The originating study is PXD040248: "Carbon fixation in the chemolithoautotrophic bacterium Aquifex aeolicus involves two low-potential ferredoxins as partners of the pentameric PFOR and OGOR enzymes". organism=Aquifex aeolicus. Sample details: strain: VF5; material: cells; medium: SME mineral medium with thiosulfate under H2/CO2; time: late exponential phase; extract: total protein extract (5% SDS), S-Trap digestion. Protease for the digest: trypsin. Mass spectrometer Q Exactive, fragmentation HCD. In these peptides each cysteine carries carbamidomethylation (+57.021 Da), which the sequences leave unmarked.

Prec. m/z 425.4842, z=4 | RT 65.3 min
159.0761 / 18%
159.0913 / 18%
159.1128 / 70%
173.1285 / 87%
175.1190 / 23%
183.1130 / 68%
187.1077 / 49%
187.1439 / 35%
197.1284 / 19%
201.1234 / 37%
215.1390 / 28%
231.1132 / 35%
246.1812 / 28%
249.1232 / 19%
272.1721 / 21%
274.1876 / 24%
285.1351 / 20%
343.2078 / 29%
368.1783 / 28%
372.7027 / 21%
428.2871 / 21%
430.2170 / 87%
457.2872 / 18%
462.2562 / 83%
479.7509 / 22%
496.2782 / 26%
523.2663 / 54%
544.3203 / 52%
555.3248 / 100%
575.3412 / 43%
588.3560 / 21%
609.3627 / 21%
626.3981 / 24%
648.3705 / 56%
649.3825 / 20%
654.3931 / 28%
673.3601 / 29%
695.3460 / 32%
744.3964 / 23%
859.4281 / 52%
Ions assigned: y1 +R = 175.1190 | y2 +P = 272.1721 | y4 +GK = 457.2872 | y5 +S = 544.3203 | y6 +E = 673.3601 | y7 +A = 744.3964 | y7^2+ = 372.7027 | y8 +D = 859.4281 | y8^2+ = 430.2170 | y9^2+ +V = 479.7509 | y10^2+ +S = 523.2663 | b5 = 555.3248 | b6 +V = 654.3931 | a6 = 626.3981
Sequence: VRIEGVSVDAESGKPR, confident, 99%
Mods: none
Formula: C71H123N23O25
Share of listed intensity explained: 37%
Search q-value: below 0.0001
Protein: Pyruvate carboxylase c-terminal domain (pycA, O67484)
Taxon: Aquifex aeolicus
Observed mass: 1697.908 Da
Order not fixed by the main ion series: V1-G5, G13-K14